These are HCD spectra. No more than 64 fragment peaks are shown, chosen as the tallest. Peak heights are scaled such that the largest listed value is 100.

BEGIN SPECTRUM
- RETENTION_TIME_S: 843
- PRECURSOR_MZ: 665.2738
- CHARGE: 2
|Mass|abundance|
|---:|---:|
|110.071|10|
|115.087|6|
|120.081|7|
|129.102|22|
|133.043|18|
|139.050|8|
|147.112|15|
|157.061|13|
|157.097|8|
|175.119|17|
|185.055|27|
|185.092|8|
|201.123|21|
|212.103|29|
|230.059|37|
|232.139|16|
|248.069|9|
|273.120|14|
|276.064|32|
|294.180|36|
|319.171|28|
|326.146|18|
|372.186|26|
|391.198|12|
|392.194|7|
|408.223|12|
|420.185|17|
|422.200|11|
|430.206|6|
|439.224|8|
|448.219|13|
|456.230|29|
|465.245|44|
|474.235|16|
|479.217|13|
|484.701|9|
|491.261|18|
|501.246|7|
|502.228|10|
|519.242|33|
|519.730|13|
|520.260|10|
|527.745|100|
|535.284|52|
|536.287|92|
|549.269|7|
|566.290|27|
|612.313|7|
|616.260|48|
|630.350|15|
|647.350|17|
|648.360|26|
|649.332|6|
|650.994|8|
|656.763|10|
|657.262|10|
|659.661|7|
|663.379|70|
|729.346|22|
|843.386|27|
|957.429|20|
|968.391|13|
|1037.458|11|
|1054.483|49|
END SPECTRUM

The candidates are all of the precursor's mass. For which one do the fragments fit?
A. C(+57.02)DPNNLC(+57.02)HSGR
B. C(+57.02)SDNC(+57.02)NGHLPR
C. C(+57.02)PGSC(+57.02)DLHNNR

C(+57.02)DPNNLC(+57.02)HSGR (A).

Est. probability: 99%
Assigned peaks: {"imm H": 110.071, "a1": 133.043, "y1": 175.119, "y2": 232.139, "a2": 248.069, "b2": 276.064, "y3": 319.171, "internal-PNN": 326.146, "y7^2+": 422.200, "y4": 456.230, "y8^2+": 479.217, "y9^2+": 527.745, "y5": 616.260, "precursor-17^2+": 656.763, "precursor-17^2+ 13C": 657.262, "y6": 729.346, "y7": 843.386, "y8": 957.429, "y9-17": 1037.458, "y9": 1054.483}